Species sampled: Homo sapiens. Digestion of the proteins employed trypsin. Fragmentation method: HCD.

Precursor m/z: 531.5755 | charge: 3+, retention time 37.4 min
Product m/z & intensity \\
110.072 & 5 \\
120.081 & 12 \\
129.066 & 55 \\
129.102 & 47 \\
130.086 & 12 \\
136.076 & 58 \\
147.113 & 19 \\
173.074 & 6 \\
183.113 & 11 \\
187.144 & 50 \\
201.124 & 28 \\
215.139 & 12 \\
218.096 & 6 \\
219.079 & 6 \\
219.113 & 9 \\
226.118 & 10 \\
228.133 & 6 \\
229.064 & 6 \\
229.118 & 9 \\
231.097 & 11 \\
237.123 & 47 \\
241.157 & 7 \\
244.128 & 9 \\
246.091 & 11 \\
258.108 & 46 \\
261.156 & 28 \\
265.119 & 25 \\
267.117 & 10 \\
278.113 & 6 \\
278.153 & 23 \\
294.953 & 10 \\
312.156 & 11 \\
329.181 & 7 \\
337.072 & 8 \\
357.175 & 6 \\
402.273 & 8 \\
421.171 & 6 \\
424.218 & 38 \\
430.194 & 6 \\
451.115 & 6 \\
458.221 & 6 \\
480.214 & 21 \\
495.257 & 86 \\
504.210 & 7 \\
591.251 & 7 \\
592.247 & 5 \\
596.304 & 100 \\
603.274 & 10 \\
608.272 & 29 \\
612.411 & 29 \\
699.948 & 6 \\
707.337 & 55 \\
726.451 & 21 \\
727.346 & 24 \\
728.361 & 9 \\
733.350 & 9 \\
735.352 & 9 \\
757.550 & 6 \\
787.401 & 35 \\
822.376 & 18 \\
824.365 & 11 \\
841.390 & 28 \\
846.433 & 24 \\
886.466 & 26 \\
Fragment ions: y1 (147.113), y2 (261.156), y3 (424.218), y4 (495.257), y5 (596.304), y6 (727.346), y7 (841.390), b2 (129.066), b3 (258.108), b4 (357.175), b5 (458.221), y1-H2O (129.102), y1-NH3 (130.086), y2-NH3 (244.128), y7-NH3 (824.365), b6-H2O (603.274), a4 (329.181), internal VT-H2O (183.113), internal VT (201.124), internal MN-CO (218.096), internal EV (229.118), internal TY-CO (237.123), internal MN (246.091), internal TY (265.119), internal YN (278.113), imm. Y (136.076)
Candidate: GAEVTYMNMTAYNK (very high)
PTMs: none | Monoisotopic mass: 1591.7011 Da | Share of listed intensity explained: 57% | Species: Homo sapiens | Precursor neutral mass: 1591.705 Da | Order not fixed by the main ion series: G1-A2, Y6-M7